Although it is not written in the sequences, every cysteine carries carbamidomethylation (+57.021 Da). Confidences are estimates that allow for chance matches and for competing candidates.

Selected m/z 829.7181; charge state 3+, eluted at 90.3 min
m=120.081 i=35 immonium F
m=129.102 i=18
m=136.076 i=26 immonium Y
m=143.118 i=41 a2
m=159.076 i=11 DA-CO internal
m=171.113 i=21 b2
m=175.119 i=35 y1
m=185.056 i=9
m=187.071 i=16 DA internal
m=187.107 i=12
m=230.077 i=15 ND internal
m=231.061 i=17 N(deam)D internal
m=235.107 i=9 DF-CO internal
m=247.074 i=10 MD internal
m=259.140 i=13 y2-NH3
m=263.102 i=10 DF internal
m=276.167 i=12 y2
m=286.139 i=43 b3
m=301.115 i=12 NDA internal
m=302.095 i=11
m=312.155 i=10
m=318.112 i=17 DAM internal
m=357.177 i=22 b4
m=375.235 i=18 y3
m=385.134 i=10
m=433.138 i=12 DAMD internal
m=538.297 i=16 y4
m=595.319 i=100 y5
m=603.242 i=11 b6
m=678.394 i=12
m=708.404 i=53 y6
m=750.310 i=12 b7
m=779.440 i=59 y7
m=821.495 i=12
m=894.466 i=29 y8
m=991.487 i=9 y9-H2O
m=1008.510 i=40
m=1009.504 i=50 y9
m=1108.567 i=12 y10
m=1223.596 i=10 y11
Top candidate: AVDAMDFINDATDVN(deam)DALGYVTR, good / AVDAMDFIN(deam)DATDVNDALGYVTR, speculative
The doubt is over which residue is modified.
Calculated monoisotopic mass: 2486.1271 Da | Error: +2.1 ppm | Explained intensity: 85% | Bonds covered: 16 of 22 | Organism: Homo sapiens | Measured neutral mass: 2486.132 Da

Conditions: The material is from Homo sapiens. Sample details: material: cell culture supernatant; extract: secreted protein fraction; treatment: interleukin 1-beta; method: data-dependent LC-MS/MS, Q Exactive, label-free. How were the ions fragmented? By HCD.